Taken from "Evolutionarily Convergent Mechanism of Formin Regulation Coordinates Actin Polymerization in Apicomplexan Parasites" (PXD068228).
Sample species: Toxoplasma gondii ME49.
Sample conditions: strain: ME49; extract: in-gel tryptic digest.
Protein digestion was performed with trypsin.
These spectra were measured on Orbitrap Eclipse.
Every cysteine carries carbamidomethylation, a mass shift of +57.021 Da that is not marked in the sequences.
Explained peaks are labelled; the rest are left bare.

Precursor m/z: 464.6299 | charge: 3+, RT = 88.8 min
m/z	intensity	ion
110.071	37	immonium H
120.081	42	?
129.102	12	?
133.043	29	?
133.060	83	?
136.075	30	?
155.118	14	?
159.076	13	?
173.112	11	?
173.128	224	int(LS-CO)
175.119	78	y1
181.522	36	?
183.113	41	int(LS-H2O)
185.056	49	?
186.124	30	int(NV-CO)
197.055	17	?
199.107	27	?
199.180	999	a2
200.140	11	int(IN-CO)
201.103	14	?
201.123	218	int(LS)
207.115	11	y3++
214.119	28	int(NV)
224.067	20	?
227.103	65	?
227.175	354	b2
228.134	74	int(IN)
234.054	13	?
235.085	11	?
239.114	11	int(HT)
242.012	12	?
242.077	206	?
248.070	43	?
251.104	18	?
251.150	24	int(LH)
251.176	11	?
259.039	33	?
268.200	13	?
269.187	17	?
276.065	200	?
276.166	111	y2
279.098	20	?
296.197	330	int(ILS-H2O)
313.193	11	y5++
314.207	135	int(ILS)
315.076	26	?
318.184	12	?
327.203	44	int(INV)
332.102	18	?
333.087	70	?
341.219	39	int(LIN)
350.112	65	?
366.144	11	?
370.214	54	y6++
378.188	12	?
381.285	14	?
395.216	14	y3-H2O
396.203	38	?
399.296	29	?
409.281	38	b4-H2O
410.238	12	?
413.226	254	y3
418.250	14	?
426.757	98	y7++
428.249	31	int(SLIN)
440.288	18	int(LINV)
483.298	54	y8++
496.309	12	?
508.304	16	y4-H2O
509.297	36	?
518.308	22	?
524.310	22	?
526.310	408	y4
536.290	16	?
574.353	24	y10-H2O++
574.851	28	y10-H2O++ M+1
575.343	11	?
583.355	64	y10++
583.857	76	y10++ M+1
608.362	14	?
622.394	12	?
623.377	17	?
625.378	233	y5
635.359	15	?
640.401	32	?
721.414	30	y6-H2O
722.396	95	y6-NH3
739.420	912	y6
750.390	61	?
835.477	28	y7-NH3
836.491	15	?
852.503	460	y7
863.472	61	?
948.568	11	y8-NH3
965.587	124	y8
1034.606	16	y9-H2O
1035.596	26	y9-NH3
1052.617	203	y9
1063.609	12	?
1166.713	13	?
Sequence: IILSLINVLHTR - 0.99
Mass error: +1.3 ppm
Explained intensity: 78%
Bonds covered: 10 of 11
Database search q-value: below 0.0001
Protein match: Acetyl-CoA acetyltransferase (TGME49_301120, A0A125YTZ3)
Residues: 378-389
Taxon: Toxoplasma gondii
Neutral mass: 1390.868 Da
Order taken from the database: none